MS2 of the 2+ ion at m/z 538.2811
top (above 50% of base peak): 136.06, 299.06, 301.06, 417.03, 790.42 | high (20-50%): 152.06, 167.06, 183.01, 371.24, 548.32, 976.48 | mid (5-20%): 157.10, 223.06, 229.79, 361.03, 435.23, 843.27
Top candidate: VGENQLM[Oxidation]LR
Assignment confidence: very high, 99%
Calculated monoisotopic mass: 1074.5492 Da | Intensity explained: 25% | Backbone bonds with an ion: 5 of 8 | Protein: Lipoprotein, putative (VC_1195, Q9KSR1) | Observed mass: 1074.548 Da
Fragment annotation: b2+ (157.10); y3-CH4SO+ (371.24); y3+ (435.23); y4+ (548.32); y6+ (790.42); y8+ (976.48)

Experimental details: Sample origin: Vibrio cholerae O1 biovar El Tor str. N16961. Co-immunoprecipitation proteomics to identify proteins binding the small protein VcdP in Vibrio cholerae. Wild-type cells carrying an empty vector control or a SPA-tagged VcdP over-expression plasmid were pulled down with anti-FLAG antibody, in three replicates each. Recorded for this sample: material: cell lysate immunoprecipitate; genotype: wild type with empty vector control; treatment: anti-FLAG pull-down; medium: LB; time: mid-log phase. The peptides come from proteins digested with trypsin. MS instrument: Q Exactive Plus | fragmentation: HCD.